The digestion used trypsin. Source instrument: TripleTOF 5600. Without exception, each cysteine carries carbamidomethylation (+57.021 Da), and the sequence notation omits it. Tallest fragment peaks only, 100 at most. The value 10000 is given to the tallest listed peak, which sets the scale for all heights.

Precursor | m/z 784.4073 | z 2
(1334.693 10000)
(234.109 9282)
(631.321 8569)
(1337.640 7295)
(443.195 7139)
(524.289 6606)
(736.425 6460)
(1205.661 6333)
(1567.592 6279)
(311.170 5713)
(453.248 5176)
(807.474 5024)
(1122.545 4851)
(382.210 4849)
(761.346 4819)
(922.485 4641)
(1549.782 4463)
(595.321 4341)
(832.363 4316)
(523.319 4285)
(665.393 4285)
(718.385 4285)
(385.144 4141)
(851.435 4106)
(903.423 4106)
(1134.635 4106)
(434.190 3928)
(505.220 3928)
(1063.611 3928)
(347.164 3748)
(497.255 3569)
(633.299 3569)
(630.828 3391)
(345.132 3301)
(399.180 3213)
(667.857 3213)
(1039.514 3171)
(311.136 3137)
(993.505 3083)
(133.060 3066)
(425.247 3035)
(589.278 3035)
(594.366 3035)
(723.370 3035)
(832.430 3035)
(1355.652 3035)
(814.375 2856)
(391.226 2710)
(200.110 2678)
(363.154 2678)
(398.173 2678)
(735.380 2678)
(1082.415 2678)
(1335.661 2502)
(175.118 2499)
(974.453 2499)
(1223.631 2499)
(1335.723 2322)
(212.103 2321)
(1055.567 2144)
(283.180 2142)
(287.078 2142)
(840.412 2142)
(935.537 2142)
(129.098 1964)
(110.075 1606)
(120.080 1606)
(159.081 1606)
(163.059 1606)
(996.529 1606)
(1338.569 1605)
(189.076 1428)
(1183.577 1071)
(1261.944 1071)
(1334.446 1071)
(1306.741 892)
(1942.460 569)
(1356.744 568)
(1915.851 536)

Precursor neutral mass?
Computed: 1566.800 Da. Method: (m/z − 1.00728) × 2.

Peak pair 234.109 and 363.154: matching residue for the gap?
It works out to 129.045, which fits glutamate (E) (residue mass 129.043).

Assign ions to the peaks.
y1 133.060, int(PGG) 212.103, y2 234.109, int(PGGV) 311.170, y3 363.154, int(PGGVA) 382.210, y4 434.190, int(PGGVAA) 453.248, y5 505.220, b6 523.319, b7 594.366, b8 665.393, b9 736.425, y7 761.346, b10 807.474, y8-H2O 814.375, y9 903.423, b11 935.537, y10 974.453, b12 1063.611, b13 1134.635, y13-H2O 1183.577, b14 1205.661, b15 1334.693, y15-H2O 1337.640, y15 1355.652

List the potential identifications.
VIPGGVAAAAQQAAETN
Reliability: firm

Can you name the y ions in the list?
y1, y2, y3, y4, y5, y7, y9, y10 and y15.

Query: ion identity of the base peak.
Peak m/z 1334.693 -> b15: the first 15 residues (VIPGGVAAAAQQAAE), charge 1+.